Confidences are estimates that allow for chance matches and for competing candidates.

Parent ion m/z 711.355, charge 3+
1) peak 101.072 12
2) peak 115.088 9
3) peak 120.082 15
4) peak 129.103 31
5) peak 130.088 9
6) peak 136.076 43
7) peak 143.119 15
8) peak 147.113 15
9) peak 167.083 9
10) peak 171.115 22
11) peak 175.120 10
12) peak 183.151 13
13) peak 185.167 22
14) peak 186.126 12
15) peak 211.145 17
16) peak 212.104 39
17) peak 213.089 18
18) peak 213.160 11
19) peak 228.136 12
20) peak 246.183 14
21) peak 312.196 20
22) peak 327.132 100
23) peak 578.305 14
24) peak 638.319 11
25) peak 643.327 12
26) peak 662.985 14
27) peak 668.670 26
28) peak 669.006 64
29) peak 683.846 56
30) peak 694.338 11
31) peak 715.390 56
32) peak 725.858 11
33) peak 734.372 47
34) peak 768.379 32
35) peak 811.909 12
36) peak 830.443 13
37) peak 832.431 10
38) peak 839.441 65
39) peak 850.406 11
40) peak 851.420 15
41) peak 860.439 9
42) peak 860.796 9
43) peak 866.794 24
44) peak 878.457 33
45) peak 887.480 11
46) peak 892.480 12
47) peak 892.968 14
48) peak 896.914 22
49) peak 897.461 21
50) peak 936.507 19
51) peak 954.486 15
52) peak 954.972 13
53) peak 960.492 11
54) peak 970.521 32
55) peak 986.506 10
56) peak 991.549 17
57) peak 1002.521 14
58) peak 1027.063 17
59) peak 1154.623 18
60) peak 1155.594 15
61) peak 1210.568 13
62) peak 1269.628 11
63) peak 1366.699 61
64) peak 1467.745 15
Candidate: GAPNDPITPDYLYPRWEK
Conf.: 90%
Other contenders: n/a
Modified residues: none
Formula: C99H142N24O29
Calculated mass: 2131.0375 Da
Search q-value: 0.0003
What each peak is: 327.13: PND internal; 839.44: y13^2; 1366.70: y10; 683.85: y10^2; 715.39: y5; 734.37: y11^2; 136.08: immonium Y; 878.46: y6; 129.10: y1-H2O; 668.67: y16^3; 312.20: PIT internal; 1154.62: y8; 991.55: y7; 147.11: y1; 1467.75: y11; 830.44: y13-H2O^2; 101.07: a2; 1269.63: y9; 725.86: y11-NH3^2; 638.32: PNDPIT internal; 860.44: y6-H2O; 130.09: y1-NH3

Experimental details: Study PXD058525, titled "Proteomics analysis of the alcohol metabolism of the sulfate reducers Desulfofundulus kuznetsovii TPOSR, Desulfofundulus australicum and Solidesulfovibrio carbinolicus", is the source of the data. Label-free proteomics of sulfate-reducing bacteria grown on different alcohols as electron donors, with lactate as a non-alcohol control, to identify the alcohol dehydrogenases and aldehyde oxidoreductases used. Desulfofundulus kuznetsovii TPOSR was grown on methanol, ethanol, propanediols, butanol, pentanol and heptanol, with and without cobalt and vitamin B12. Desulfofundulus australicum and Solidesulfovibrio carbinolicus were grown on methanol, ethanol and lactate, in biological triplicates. Recorded for this sample: material: cells; genotype: wild type; treatment: electron donor: ethanol; dose: 20 mM; medium: sulfate basal medium with cobalt and vitamin B12; time: mid-exponential phase. The protein sample was treated with trypsin for digestion. Which instrument and fragmentation? Orbitrap Exploris 480 and HCD.